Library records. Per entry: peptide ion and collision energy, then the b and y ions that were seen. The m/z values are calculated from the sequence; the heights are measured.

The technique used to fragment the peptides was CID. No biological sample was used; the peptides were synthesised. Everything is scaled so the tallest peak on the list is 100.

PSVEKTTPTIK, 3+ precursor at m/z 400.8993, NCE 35
130.602	6	y2^2
147.113	7	y1
181.126	1	y3^2
185.092	20	b2
229.652	12	y4^2
260.197	3	y2
271.153	4	b5^2
280.176	6	y5^2
284.160	4	b3
321.676	47	b6^2
330.700	5	y6^2
361.245	3	y3
372.200	11	b7^2
394.747	4	y7^2
413.203	25	b4
458.297	68	y4
459.269	21	y8^2
471.251	7	b9^2
508.803	31	y9^2
527.793	6	b10^2
541.298	61	b5
552.319	100	y10^2
559.345	30	y5
642.346	5	b6
660.393	17	y6
743.393	2	b7
788.488	2	y7
941.494	2	b9

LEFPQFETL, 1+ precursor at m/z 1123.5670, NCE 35
390.202	3	b3
509.261	1	y4
615.314	9	b5
734.372	100	y6
762.382	25	b6
881.440	69	y7
891.425	48	b7
992.472	39	b8

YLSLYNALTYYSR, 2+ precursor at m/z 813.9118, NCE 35
262.151	8	y2
277.155	13	b2
364.187	12	b3
425.214	33	y3
437.227	1	y7^2
477.271	8	b4
575.780	4	y9^2
588.278	59	y4
640.334	14	b5
675.838	13	y11^2
689.325	97	y5
732.380	4	y12^2
754.377	12	b6
802.409	64	y6
825.414	6	b7
873.446	46	y7
938.498	19	b8
987.489	100	y8
1039.546	14	b9
1150.553	98	y9
1202.609	7	b10
1263.637	25	y10
1350.669	78	y11
1365.672	8	b11
1452.705	2	b12
1463.753	1	y12